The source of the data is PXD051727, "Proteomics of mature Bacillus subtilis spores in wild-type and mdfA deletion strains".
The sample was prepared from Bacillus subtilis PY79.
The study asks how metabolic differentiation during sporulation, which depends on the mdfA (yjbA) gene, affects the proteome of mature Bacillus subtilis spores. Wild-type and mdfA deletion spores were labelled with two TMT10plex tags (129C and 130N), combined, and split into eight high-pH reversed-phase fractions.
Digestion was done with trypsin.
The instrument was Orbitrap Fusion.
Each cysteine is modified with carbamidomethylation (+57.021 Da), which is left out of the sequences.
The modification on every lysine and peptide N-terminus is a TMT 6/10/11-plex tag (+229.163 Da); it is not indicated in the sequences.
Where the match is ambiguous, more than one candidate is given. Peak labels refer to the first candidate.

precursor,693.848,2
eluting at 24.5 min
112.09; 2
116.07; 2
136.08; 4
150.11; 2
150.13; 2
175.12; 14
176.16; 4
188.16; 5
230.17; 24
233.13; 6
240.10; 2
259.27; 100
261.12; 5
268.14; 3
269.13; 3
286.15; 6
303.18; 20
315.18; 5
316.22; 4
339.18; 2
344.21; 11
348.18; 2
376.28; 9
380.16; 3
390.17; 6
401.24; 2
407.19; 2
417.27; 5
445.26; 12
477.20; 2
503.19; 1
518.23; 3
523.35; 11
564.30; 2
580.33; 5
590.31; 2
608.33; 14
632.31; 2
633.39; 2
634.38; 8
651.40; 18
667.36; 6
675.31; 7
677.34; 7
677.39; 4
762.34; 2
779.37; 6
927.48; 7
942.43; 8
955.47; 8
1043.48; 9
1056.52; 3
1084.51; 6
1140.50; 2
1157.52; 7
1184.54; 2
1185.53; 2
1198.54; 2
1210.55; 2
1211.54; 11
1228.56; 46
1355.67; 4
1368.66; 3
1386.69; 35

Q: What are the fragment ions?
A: 175.12 -> y1 | 303.18 -> y2 | 779.37 -> y6 | 942.43 -> y7 | 1043.48 -> y8 | 344.21 -> b1 | 445.26 -> b2 | 608.33 -> b3 | 955.47 -> b6 | 1084.51 -> b7 | 286.15 -> y2-NH3 | 675.31 -> y5-NH3 | 762.34 -> y6-NH3 | 590.31 -> b3-H2O | 677.34 -> b4-H2O | 316.22 -> a1 | 417.27 -> a2 | 580.33 -> a3 | 927.48 -> a6 | 1056.52 -> a7 | 1386.69 -> parent | 390.17 -> int. PYE | 477.20 -> int. SPYE | 518.23 -> int. PYEQ | 112.09 -> R-NH3 immonium | 136.08 -> Y immonium | 230.17 -> cleaved tag

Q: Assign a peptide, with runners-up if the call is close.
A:
1) NTYSPYEQR [0.99]

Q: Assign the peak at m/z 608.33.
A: The signal at m/z 608.33 is annotated b3: the first 3 residues (NTY), charge 1+.

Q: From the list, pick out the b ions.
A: b1, b2, b3, b6 and b7.